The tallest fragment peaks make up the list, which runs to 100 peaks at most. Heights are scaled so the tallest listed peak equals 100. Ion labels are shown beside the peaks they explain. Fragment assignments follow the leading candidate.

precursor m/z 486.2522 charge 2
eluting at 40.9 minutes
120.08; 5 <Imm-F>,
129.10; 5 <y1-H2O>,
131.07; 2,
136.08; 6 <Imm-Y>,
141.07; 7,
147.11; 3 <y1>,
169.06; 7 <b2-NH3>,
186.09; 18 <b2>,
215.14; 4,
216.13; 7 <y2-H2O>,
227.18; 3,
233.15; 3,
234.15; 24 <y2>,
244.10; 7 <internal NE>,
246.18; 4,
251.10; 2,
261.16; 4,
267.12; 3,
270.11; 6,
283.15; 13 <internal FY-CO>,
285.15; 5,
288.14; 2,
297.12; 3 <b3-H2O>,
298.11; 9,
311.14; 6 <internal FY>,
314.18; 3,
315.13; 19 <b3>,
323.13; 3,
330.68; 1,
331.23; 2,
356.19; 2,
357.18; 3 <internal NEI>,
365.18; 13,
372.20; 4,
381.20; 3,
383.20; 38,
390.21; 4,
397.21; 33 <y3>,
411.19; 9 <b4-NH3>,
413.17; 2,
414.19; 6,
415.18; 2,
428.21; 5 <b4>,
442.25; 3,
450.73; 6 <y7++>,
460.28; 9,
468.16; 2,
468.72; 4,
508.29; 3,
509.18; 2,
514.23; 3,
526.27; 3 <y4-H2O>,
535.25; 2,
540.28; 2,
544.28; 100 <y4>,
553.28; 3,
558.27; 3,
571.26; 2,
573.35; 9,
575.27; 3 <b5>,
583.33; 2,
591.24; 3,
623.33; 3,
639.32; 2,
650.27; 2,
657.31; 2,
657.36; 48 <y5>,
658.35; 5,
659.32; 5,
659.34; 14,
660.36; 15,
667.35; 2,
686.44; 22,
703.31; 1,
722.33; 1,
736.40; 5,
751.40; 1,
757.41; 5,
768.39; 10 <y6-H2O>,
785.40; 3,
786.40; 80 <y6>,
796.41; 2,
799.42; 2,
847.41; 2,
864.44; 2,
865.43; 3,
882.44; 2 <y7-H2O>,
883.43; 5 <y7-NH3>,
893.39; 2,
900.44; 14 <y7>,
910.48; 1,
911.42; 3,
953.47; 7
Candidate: ANEIFYSK
Match probability: 0.99
Mods: none | Calculated mass: 970.4760 Da | Error: +14.2 ppm | Share of listed intensity explained: 60% | Bond coverage: 7 of 7 | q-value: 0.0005

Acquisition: Organism: Arabidopsis thaliana. The study asks how the hormone abscisic acid (ABA) stabilizes its receptor PYL8 by affecting the assembly of CRL4-CDDD E3 ubiquitin ligase complexes and their association with the COP9 signalosome (CSN) in Arabidopsis. Proteomic analysis was used to identify proteins associated with these complexes. Samples loaded on concentrator gel, in-gel trypsin digestion (Bruker Proteineer); nanoLC on BEH C18 column, 150 min gradient; TripleTOF 5600, positive ESI, information-dependent acquisition. The peptides result from digestion with trypsin. The spectra were recorded on TripleTOF 5600.